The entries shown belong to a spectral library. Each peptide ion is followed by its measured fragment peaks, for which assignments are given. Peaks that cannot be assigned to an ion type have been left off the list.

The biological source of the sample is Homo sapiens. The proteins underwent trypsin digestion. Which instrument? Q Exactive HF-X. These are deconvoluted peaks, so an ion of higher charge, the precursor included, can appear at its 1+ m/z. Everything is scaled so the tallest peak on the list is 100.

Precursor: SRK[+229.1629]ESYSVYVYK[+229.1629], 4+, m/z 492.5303
112.087 7 imm. R-NH3
136.076 100 imm. Y
230.171 60 tag ion
376.277 56 y1
539.341 60 y2
638.409 11 y3
980.538 7 b6
1039.576 30 a7
1049.560 19 b7-H2O
1067.571 52 b7
1138.644 67 a8
1166.641 33 b8
1301.708 19 a9
1329.703 14 b9
Confidence: secure, 99%